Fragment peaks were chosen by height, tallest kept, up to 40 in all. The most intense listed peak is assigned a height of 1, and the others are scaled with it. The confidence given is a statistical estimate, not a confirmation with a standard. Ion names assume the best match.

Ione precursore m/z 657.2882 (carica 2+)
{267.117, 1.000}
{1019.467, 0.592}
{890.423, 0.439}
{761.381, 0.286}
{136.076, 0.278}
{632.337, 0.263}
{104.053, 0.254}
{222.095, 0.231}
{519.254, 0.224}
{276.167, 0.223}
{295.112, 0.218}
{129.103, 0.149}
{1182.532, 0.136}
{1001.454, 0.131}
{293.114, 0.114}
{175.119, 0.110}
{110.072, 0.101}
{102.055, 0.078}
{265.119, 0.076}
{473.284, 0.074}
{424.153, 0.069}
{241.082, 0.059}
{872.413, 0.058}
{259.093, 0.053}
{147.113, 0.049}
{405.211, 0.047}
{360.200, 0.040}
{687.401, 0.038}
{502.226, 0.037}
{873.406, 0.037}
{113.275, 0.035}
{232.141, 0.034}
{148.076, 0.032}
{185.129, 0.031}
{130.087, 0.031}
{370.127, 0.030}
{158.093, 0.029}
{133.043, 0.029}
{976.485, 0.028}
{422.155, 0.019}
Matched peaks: 175.12: y1 +R | 276.17: y2 +T | 405.21: y3 +E | 519.25: y4 +N | 632.34: y5 +I | 761.38: y6 +E | 890.42: y7 +E | 1019.47: y8 +E | 1182.53: y9 +Y | 295.11: b2 +MY | 424.15: b3 +E | 158.09: y1-NH3 | 502.23: y4-NH3 | 872.41: y7-H2O | 1001.45: y8-H2O | 267.12: a2 | 241.08: internal EE-H2O | 259.09: internal EE | 265.12: internal YE-CO | 293.11: internal YE | 422.16: internal YEE | 102.06: E immonium | 104.05: M immonium | 136.08: Y immonium
Proposed peptide: MYEEEINETR (almost certain)
Modified residues: none
Elemental formula: C54H84N14O22S
Error: +1.0 ppm
Protein: Lamin-B1 (LMNB1, P20700)
Organism: Homo sapiens
Measured neutral mass: 1312.562 Da
Cleavage: one end was not made by the enzyme
Residues the ladder does not order: none

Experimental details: Species sampled: Homo sapiens. Conditions of this sample: material: brain tumor tissue; clinical group: meningioma. Peptides were produced with trypsin as the protease. Precursors were fragmented using HCD; instrument: Q Exactive.